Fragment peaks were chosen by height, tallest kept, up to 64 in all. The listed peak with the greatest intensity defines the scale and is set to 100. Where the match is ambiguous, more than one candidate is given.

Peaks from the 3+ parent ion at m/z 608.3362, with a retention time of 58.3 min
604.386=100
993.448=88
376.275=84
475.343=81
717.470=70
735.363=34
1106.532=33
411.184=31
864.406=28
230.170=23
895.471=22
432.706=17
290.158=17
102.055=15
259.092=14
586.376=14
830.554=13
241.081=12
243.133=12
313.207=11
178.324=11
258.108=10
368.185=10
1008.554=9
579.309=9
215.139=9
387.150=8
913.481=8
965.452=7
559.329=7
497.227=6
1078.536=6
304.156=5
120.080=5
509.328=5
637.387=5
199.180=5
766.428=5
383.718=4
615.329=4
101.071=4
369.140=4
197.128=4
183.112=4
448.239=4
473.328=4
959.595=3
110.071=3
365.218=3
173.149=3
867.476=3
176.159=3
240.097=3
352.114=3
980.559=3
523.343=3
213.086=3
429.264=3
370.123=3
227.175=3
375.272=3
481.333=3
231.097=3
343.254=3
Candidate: [TMT6plex]-T[Phospho]PVQEEIIEVK[TMT6plex]
Reliability: secure, 99%
Close rivals: n/a
Formula: C73[13C]8H138N15[15N]2O27P
Calculated monoisotopic mass: 1821.9895 Da
Precursor mass error: -1.5 ppm
Matched intensity: 83%
Backbone bonds with an ion: 8 of 10
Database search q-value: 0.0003
Source protein: Titin (Ttn, A2ASS6)
Neutral mass: 1821.987 Da
Order taken from the database: P2-Q4
Fragment matches:
101.071 → imm. Q
102.055 → imm. E
197.128 → int. PV
199.180 → int. II-28
215.139 → int. EI-28
227.175 → int. II
230.170 → intact tag
231.097 → int. EE-28
240.097 → int. QE-18
241.081 → int. EE-18
243.133 → int. EI
258.108 → int. QE
259.092 → int. EE
369.140 → int. QEE-18
376.275 → y1
387.150 → int. QEE
411.184 → b1
475.343 → y2
509.328 → b3-98
579.309 → a3
586.376 → y3-18
604.386 → y3
637.387 → b4-98
717.470 → y4
735.363 → b4
766.428 → b5-98
830.554 → y5
864.406 → b5
895.471 → b6-98
959.595 → y6
965.452 → a6
993.448 → b6
1008.554 → b7-98
1078.536 → a7
1106.532 → b7

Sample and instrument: Sample origin: Mus musculus. Sample conditions: strain: C57BL/6J; material: quadriceps muscle; extract: TiO2 phosphopeptide enrichment (acetyl-lysine flow-through); sex: female; mixed groups: young, aged, aged + Corylin, pooled reference. Peptides were generated by digestion with trypsin. Spectra were acquired on Orbitrap Fusion Lumos.